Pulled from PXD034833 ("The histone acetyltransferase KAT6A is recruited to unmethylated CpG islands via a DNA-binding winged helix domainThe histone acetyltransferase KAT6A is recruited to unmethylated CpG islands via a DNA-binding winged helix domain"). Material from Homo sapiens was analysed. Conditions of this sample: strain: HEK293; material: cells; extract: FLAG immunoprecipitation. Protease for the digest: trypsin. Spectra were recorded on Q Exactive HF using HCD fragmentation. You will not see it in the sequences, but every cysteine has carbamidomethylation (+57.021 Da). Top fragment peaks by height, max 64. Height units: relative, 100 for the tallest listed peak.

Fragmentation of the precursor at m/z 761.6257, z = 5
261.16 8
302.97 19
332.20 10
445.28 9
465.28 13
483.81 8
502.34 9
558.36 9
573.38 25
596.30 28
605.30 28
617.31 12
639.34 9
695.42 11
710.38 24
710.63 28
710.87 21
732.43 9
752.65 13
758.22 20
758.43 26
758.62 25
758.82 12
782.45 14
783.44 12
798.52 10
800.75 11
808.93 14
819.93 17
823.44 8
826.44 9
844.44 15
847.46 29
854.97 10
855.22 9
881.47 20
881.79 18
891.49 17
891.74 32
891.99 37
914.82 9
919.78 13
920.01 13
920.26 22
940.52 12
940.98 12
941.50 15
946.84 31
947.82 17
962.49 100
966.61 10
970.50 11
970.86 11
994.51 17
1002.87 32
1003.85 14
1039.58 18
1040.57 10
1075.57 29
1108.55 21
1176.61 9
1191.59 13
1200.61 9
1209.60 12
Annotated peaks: 1002.87: y27+++ | 946.84: y25+++ | 758.43: parent-NH3^5 13C | 573.38: b5 | 881.47: y23+++ | 758.22: parent-NH3^5 | 1039.58: y10 | 782.45: y7 | 695.42: y6 | 970.50: y26+++ | 800.75: y21+++ | 798.52: b7 | 332.20: y3 | 966.61: b9 | 445.28: y4 | 502.34: b4 | 1200.61: y21++ | 558.36: y5 | 483.81: b9++
Hits: {"KLFLAPKPAPVLESSFKDRDHFQLGSLSHLLNAK": "very likely, 90%"}
Monoisotopic mass: 3803.0886 Da | Precursor error: +0.9 ppm | Intensity explained: 26% | Protein match: AP-3 complex subunit beta-2 (AP3B2, Q13367) | Species: Homo sapiens